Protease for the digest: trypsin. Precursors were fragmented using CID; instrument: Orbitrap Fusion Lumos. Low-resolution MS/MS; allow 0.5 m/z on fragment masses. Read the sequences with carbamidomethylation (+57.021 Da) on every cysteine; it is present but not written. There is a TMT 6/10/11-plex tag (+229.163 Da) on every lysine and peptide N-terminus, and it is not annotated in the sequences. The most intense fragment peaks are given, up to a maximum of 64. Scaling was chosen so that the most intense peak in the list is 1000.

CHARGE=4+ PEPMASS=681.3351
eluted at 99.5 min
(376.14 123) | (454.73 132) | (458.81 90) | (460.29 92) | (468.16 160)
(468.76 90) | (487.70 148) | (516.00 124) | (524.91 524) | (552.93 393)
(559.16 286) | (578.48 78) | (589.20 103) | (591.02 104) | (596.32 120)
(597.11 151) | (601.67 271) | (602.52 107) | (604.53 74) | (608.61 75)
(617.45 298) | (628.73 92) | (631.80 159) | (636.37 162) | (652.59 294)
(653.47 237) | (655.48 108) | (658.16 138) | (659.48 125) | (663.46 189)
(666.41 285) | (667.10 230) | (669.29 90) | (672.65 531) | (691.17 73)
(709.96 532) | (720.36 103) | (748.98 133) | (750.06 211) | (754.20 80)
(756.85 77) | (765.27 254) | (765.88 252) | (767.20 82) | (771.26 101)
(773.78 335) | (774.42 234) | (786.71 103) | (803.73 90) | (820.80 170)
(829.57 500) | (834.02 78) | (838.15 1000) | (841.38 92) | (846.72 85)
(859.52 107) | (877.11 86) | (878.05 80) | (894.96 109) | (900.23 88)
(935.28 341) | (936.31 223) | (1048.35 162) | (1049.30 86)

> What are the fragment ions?
y1: 376.14
y9++: 666.41
y10++: 709.96
y11++: 773.78
y12++: 838.15
b5: 935.28
b6++: 524.91
b5 M+1: 936.31

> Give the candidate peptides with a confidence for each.
EFENWLQQSENELDSMHK 0.99

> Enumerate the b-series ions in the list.
b5 and b6.